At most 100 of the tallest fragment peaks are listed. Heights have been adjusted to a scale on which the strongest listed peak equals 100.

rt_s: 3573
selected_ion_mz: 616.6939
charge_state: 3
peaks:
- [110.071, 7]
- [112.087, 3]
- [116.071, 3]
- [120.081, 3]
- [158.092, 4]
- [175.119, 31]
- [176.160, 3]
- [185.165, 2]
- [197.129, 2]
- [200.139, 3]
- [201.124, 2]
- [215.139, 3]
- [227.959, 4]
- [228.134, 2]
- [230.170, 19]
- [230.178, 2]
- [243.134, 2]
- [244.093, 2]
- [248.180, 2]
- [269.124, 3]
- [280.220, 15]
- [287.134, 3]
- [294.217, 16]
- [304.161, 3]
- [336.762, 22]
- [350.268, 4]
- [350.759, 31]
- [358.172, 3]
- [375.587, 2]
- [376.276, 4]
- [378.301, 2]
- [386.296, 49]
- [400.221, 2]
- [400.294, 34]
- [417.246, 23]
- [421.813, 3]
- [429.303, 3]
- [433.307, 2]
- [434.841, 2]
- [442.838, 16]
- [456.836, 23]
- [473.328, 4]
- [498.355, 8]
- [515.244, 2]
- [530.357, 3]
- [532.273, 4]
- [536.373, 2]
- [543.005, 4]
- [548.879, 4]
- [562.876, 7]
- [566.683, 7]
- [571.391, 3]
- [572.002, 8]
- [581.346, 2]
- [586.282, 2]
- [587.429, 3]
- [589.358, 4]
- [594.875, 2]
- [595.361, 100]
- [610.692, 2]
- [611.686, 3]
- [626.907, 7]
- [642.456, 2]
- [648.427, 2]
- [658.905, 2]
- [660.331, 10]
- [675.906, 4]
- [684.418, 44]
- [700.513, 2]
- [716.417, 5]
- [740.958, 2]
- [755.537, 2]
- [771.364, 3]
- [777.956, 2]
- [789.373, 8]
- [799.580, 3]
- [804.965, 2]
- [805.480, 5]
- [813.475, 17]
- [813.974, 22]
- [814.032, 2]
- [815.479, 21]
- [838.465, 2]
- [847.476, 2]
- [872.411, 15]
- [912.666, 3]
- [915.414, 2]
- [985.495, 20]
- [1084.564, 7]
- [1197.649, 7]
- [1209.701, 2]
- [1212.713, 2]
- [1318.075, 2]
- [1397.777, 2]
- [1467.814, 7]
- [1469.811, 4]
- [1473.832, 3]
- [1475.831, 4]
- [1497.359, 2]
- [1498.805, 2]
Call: [TMT6plex]-K[TMT6plex]LVLM[Oxidation]EQDLER (0.99)
Mods: a TMT 6/10/11-plex tag on the N-terminus, a TMT 6/10/11-plex tag on K1 and oxidation on M5
Chemical formula: C75[13C]8H144N18[15N]2O24S
Intensity explained: 50%
Bonds covered: 10 of 10
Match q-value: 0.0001
Observed mass: 1847.060 Da
Peak identities:
  175.119 y1
  304.161 y2
  417.246 y3
  532.273 y4
  660.331 y5
  789.373 y6
  587.429 b1
  294.217 b1++
  700.513 b2
  350.759 b2++
  799.580 b3
  400.294 b3++
  912.666 b4
  456.836 b4++
  530.357 b5++
  594.875 b6++
  658.905 b7++
  716.417 b8++
  158.092 y1-NH3
  287.134 y2-NH3
  400.221 y3-NH3
  515.244 y4-NH3
  771.364 y6-H2O
  872.411 y7-CH4SO
  985.495 y8-CH4SO
  1084.564 y9-CH4SO
  1197.649 y10-CH4SO
  595.361 p-CH4SO+++
  610.692 p-H2O+++
  112.087 immonium R-NH3
  230.170 intact tag

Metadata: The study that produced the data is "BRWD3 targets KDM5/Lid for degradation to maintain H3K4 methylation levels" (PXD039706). Species sampled: Drosophila melanogaster. Experimental condition: material: embryos; time: 18-24 h after egg laying; extract: anti-HA immunoprecipitation; mixed conditions: BRWD3-HA IP and Oregon-R control IP, 3 replicates each. The protein sample was treated with trypsin for digestion. The spectra come from Orbitrap Fusion, and fragmentation was by HCD.